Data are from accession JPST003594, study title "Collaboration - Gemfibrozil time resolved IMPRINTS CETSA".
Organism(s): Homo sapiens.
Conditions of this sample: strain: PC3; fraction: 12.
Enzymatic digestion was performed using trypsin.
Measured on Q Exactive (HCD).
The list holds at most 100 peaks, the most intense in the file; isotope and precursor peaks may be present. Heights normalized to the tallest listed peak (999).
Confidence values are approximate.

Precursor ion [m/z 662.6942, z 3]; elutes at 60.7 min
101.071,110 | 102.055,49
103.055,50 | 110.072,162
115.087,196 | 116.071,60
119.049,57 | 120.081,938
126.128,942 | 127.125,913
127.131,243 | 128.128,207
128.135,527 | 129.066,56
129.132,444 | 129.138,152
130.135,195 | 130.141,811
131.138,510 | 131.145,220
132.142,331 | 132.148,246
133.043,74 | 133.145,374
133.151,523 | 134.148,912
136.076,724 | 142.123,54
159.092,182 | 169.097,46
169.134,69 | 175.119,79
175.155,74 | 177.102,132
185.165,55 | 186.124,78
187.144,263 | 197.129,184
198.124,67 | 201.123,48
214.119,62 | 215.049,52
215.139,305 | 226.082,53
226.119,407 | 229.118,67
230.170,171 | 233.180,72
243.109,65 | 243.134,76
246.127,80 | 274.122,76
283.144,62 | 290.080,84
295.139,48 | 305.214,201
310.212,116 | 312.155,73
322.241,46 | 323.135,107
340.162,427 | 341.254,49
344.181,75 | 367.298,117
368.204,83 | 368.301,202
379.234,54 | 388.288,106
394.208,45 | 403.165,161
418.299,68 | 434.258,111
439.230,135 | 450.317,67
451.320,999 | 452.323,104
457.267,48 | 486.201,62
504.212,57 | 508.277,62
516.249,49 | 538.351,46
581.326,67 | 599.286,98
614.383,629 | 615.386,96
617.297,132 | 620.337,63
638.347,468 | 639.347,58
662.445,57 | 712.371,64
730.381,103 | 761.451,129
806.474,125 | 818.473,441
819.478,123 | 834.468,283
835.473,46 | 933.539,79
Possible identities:
1. ITLEC(+57.02)LPQNVGFYK(+304.21)	0.99
PTMs: carbamidomethylation on C5 and a TMTpro tag on K14
Chemical formula: C85[13C]7H145N19[15N]2O25S
Calculated mass: 1985.0617 Da
Mass error: -0.5 ppm
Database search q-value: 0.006
Species: Homo sapiens
Observed mass: 1985.061 Da
Order not shown by the fragments: I1-T2, L3-E4, P7-V10
Labelled peaks:
101.071  Q immonium
102.055  E immonium
120.081  F immonium
126.128  reporter
127.125  reporter
127.131  reporter
128.128  reporter
128.135  reporter
129.132  reporter
129.138  reporter
130.135  reporter
130.141  reporter
131.138  reporter
131.145  reporter
132.142  reporter
132.148  reporter
133.043  C(cam) immonium
133.145  reporter
133.151  reporter
134.148  reporter
136.076  Y immonium
186.124  int. NV-28
187.144  a2
197.129  b2-18
198.124  int. PQ-28
214.119  int. NV
215.139  b2
226.119  int. PQ
243.109  int. QN
243.134  int. LE
246.127  int. C(+57.02)L-28
274.122  int. C(+57.02)L
290.080  int. EC(+57.02)
305.214  tag ion
310.212  b3-18
340.162  int. PQN
344.181  int. TLE
403.165  int. LEC(+57.02)
439.230  int. PQNV
451.320  y1
452.323  y1 M+1
457.267  b4
504.212  int. TLEC(+57.02)
516.249  int. LEC(+57.02)L
599.286  b5-18
614.383  y2
615.386  y2 M+1
617.297  b5
620.337  y8-17(2+)
712.371  b6-18
730.381  b6
761.451  y3
818.473  y4
819.478  y4 M+1